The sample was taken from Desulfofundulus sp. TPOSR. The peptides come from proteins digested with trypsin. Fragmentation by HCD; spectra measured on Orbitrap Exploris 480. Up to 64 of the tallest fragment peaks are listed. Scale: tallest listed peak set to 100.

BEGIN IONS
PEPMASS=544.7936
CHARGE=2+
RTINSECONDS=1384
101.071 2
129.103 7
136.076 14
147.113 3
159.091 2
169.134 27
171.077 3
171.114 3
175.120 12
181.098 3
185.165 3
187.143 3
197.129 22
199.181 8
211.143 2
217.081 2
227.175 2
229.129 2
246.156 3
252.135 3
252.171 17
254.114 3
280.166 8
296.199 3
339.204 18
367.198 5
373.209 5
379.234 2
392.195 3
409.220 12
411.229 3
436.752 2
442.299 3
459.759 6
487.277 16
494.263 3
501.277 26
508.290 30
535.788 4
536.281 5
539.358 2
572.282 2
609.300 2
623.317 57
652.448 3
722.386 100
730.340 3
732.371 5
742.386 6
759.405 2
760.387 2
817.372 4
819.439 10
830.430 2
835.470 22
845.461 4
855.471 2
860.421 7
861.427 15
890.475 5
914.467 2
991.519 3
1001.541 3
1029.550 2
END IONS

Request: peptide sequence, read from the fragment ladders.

With a charge of 2+, the precursor at m/z 544.7936 amounts to 1087.573 Da as a neutral molecule.

y ladder, read from the C-terminal end, beginning with water plus a proton (19.018):
y1 175.120: +156.102 = R
y? 609.300: +434.180 = residues left unassigned
y? 722.386: +113.086 = L/I
y? 819.439: +97.053 = P
y? 890.475: +71.036 = A
y? 991.519: +101.044 = T
MH+ minus the last y ion: 97.06 = P

Stepping through the b ions from the N-terminus, beginning from a proton (1.007):
b? 367.198: +366.191 = residues left unassigned
b? 914.467: +547.269 = residues left unassigned
From the last b ion to the whole peptide (MH+ - H2O): 156.10 = R

Reading, N- to C-terminus: PTAPL[434.180]R (unresolved stretches are given as masses). Each L may be isoleucine.

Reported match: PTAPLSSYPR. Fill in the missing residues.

- SSYP: calculated 434.180, observed 434.180
The peptide's calculated mass is 1087.566 Da.

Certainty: very high
Marked peaks: 136.076 Y immonium; 171.114 a2; 175.120 y1; 181.098 b2-H2O; 252.135 b3-H2O; 339.204 a4; 367.198 b4; 535.788 precursor-H2O++; 536.281 precursor-NH3++; 609.300 y5; 722.386 y6; 819.439 y7; 890.475 y8; 914.467 b9; 991.519 y9